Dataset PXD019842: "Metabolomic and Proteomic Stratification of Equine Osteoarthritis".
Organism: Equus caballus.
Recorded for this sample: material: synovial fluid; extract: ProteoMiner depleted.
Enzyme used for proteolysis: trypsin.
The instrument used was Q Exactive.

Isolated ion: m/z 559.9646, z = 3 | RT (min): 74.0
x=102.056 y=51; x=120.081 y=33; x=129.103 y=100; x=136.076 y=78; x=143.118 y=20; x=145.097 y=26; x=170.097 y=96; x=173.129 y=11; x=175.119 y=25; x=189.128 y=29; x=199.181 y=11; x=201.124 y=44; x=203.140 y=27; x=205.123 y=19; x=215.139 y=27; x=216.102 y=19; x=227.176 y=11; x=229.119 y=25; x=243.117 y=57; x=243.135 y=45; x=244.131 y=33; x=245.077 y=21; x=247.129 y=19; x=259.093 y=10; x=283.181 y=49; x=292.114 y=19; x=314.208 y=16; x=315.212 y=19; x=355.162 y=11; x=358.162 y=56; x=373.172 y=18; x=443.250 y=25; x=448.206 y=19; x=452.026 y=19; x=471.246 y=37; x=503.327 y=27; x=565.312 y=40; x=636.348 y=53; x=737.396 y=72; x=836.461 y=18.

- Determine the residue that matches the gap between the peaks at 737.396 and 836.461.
  For a gap of 99.065, the match is valine (V), with residue mass 99.068.

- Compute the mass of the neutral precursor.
  The value is 1676.872 Da, the product of (m/z − 1.00728) and 3.

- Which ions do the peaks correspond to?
  102.056 Imm-E; 136.076 Imm-Y; 175.119 y1; 215.139 a2; 243.135 b2; 358.162 b3; 443.250 a4; 471.246 b4; 565.312 y4; 636.348 y5; 737.396 y6; 836.461 y7

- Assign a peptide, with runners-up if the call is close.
  IEDIIEEVTANYIR, probability 0.99

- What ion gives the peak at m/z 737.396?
  m/z 737.396 is assigned as y6, that is, the last 6 residues (TANYIR), charge 1+.

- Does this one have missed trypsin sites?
  There are none.

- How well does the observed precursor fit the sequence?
  The deviation from the calculated m/z of 559.9613 is +5.9 ppm.